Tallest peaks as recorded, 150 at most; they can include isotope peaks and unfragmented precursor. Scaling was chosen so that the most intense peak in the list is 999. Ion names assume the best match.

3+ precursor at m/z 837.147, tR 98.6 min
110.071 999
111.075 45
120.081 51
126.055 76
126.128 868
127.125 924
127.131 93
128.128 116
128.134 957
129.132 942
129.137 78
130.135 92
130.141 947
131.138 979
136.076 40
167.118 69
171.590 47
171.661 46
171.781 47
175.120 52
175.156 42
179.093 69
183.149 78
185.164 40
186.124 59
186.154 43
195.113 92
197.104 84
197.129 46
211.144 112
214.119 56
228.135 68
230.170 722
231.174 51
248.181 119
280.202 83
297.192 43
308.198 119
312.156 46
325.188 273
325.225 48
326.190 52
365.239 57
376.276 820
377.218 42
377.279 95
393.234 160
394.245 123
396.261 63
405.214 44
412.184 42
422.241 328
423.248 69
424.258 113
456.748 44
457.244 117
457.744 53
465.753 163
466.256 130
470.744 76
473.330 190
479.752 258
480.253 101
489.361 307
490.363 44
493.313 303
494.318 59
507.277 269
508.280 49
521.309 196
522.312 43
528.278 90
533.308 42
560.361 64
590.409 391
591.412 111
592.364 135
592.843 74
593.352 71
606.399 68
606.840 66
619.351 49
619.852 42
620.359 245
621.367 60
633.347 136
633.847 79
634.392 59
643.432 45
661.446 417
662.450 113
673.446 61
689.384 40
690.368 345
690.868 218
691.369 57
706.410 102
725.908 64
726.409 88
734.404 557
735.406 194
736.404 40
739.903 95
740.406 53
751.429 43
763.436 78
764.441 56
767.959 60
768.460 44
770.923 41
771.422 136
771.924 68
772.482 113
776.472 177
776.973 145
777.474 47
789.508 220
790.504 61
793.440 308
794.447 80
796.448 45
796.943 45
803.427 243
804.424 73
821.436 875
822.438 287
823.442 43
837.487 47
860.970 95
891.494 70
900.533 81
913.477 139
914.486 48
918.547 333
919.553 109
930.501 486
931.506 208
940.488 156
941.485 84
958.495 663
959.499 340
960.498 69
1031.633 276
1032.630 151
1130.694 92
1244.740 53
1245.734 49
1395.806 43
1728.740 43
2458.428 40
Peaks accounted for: 110.071 -> imm H | 111.075 -> imm H M+1 | 126.128 -> reporter ion | 127.125 -> reporter ion | 127.131 -> reporter ion | 128.128 -> reporter ion | 128.134 -> reporter ion | 129.132 -> reporter ion | 129.137 -> reporter ion | 130.135 -> reporter ion | 130.141 -> reporter ion | 131.138 -> reporter ion | 136.076 -> imm Y | 167.118 -> int(PP-CO) | 183.149 -> int(PL-CO) | 186.124 -> int(NV-CO) | 195.113 -> int(PP) | 211.144 -> int(PL) | 214.119 -> int(NV) | 228.135 -> int(NL) | 230.170 -> tag ion | 231.174 -> tag ion M+1 | 308.198 -> int(PPL) | 325.188 -> int(PLN) | 326.190 -> int(PLN) M+1 | 365.239 -> a1 | 376.276 -> y1 | 377.279 -> y1 M+1 | 393.234 -> b1 | 422.241 -> int(PPLN) | 423.248 -> int(PPLN) M+1 | 424.258 -> int(PLNV) | 470.744 -> b6-H2O²⁺ | 479.752 -> b6²⁺ | 480.253 -> b6²⁺ M+1 | 489.361 -> y2 | 490.363 -> y2 M+1 | 507.277 -> b2 | 508.280 -> b2 M+1 | 521.309 -> int(PPLNV) | 522.312 -> int(PPLNV) M+1 | 528.278 -> b7²⁺ | 590.409 -> y3 | 591.412 -> y3 M+1 | 592.364 -> a3 | 620.359 -> b3 | 621.367 -> b3 M+1 | 633.347 -> b9²⁺ | 633.847 -> b9²⁺ M+1 | 634.392 -> int(PPLNVL) | 643.432 -> y4-H2O | 661.446 -> y4 | 662.450 -> y4 M+1 | 690.368 -> b10²⁺ | 690.868 -> b10²⁺ M+1 | 691.369 -> b10²⁺ M+2 | 706.410 -> a4 | 734.404 -> b4 | 735.406 -> b4 M+1 | 736.404 -> b4 M+2 | 739.903 -> b11²⁺ | 740.406 -> b11²⁺ M+1 | 767.959 -> y12-NH3²⁺ | 768.460 -> y12-NH3²⁺ M+1 | 772.482 -> y5-NH3 | 776.472 -> y12²⁺ | 776.973 -> y12²⁺ M+1 | 777.474 -> y12²⁺ M+2 | 789.508 -> y5 | 793.440 -> a5 | 794.447 -> a5 M+1 | 796.448 -> b12²⁺ | 796.943 -> b12²⁺ M+1 | 803.427 -> b5-H2O | 804.424 -> b5-H2O M+1 | 821.436 -> b5 | 822.438 -> b5 M+1 | 823.442 -> b5 M+2 | 860.970 -> b13²⁺ | 900.533 -> y6-H2O | 918.547 -> y6 | 919.553 -> y6 M+1 | 930.501 -> a6 | 931.506 -> a6 M+1 | 940.488 -> b6-H2O | 941.485 -> b6-H2O M+1 | 958.495 -> b6 | 959.499 -> b6 M+1 | 960.498 -> b6 M+2 | 1031.633 -> y7 | 1032.630 -> y7 M+1 | 1130.694 -> y8 | 1244.740 -> y9 | 1245.734 -> y9 M+1
Sequences that fit:
1) (tmt)-YNLNSHPPLNVLEQATIK(tmt) (99%)
Mods: a TMT 6/10/11-plex tag on the N-terminus and a TMT 6/10/11-plex tag on K18 | Theoretical neutral mass: 2508.4106 Da | Share of listed intensity explained: 84% | Cleavages seen: 16 of 17 | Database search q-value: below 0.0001 | From protein: E3 ubiquitin-protein ligase UBR5 (UBR5, O95071) | Taxon: Homo sapiens | Precursor neutral mass: 2508.419 Da | Residues the ladder does not order: P8-L9

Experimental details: Sampled organism(s): Homo sapiens. Sample conditions: strain: HUDEP2; material: cells; mixed conditions: wild type and HBB knockout. The proteins had been digested by trypsin. The spectra come from LTQ Orbitrap, and fragmentation was by HCD.